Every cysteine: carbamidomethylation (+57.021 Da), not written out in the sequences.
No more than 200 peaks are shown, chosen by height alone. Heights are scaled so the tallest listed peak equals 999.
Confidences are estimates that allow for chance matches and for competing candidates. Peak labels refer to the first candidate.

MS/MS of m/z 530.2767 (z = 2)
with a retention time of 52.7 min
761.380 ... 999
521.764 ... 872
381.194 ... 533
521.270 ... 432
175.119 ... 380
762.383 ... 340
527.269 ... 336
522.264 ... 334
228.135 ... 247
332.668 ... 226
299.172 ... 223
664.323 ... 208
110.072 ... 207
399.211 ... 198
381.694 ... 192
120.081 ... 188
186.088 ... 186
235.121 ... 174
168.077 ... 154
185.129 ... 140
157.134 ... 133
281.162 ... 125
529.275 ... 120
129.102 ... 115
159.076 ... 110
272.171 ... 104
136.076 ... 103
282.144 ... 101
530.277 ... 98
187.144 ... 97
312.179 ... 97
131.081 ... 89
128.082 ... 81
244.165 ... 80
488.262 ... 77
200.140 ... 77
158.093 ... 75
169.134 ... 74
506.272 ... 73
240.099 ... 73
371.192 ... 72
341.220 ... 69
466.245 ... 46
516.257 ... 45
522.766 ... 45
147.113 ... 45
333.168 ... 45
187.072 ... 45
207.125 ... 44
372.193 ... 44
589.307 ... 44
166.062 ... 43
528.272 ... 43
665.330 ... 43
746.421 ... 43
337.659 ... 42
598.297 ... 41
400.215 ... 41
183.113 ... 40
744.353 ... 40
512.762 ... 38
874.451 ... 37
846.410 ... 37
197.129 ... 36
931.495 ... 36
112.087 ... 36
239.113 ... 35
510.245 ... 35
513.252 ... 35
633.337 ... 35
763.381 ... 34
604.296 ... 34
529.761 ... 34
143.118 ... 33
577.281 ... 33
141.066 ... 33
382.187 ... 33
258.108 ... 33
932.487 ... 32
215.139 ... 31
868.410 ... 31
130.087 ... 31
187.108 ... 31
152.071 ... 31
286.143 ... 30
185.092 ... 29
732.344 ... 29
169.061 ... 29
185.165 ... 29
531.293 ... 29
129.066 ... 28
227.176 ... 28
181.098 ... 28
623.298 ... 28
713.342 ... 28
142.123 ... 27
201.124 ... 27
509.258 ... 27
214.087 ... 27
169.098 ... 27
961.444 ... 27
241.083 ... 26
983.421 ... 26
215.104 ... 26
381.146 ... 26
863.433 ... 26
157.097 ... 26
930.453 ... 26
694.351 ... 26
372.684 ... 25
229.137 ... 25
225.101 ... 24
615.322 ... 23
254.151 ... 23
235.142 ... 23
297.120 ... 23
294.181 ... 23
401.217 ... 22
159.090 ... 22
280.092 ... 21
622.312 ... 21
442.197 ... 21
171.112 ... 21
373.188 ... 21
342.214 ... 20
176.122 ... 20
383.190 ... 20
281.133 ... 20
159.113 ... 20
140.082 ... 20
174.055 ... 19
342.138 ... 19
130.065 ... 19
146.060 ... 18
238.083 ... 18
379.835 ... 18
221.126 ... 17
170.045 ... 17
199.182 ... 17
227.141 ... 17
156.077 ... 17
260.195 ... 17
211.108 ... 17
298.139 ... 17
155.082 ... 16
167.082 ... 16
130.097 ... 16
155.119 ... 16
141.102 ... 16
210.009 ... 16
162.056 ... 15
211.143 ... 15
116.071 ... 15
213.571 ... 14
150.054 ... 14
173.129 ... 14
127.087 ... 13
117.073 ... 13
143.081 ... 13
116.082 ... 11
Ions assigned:
- y6, 761.380
- p-NH3^2, 521.764
- y6^2, 381.194
- p-H2O^2, 521.270
- y1, 175.119
- y6 iso1, 762.383
- y4, 527.269
- p-NH3^2 iso1, 522.264
- y5^2, 332.668
- b3, 299.172
- y5, 664.323
- H immonium, 110.072
- y3, 399.211
- y6^2 iso1, 381.694
- b2, 186.088
- int. PH, 235.121
- b2-H2O, 168.077
- b3-H2O, 281.162
- b3-NH3, 282.144
- p^2, 530.277
- y2, 312.179
- a2, 158.093
- y8^2, 466.245
- b5-NH3, 516.257
- p-NH3^2 iso2, 522.766
- y5^2 iso1, 333.168
- int. PH-CO, 207.125
- y4 iso1, 528.272
- y5 iso1, 665.330
- y3 iso1, 400.215
- y6-NH3, 744.353
- y8, 931.495
- R-NH3 immonium, 112.087
- y4-NH3, 510.245
- y6 iso2, 763.381
- int. GL-CO, 143.118
- y3-NH3, 382.187
- b8-NH3, 868.410
- b2-NH3, 169.061
- y4-H2O, 509.258
- y6-NH3^2, 372.684
- y3 iso2, 401.217
- int. GL, 171.112
- y6-NH3^2 iso1, 373.188
- y1 iso1, 176.122
- int. LP, 211.143
Best match: QGLPHQSHR - 99%
Mods: none | Formula: C44H70N18O13 | Calculated monoisotopic mass: 1058.5370 Da | Error: +1.8 ppm | Share of listed intensity explained: 62% | Backbone bonds with an ion: 8 of 8 | Protein: Epithelial sodium channel subunit delta (SCNN1D, P51172) | Taxon: Homo sapiens

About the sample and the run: The material is from Homo sapiens. Ion dissociation was performed by HCD.